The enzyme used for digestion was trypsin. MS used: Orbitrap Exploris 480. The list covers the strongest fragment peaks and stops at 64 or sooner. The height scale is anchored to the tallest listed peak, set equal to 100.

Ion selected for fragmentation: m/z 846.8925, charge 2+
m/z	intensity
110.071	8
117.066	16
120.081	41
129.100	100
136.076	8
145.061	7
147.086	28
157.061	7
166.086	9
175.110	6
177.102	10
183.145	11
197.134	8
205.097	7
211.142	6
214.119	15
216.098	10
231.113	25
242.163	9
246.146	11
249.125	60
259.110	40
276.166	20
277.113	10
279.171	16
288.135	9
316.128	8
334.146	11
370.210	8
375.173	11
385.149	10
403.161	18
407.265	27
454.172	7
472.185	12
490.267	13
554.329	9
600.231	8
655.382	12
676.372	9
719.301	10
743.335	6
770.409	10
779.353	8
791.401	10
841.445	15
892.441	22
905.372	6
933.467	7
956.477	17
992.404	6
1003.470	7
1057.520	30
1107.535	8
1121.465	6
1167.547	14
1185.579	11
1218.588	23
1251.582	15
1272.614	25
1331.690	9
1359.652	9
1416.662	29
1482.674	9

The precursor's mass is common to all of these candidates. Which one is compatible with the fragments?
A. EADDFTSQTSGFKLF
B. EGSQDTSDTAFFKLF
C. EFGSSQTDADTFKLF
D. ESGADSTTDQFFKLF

C, i.e. EFGSSQTDADTFKLF. The b and y ions that match come to 4 for A, 4 for B, 13 for C and 4 for D.

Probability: 99%
Fragment assignments:
166.086 y1 +F
279.171 y2 +L
407.265 y3 +K
554.329 y4 +F
655.382 y5 +T
770.409 y6 +D
841.445 y7 +A
956.477 y8 +D
1057.520 y9 +T
1185.579 y10 +Q
1272.614 y11 +S
1359.652 y12 +S
1416.662 y13 +G
259.110 b2-H2O
316.128 b3-H2O
403.161 b4-H2O
719.301 b7-H2O
905.372 b9-H2O
249.125 a2
117.066 internal-GS-CO
145.061 internal-GS
177.102 internal-FG-CO
205.097 internal-FG
216.098 internal-SQ
120.081 immonium F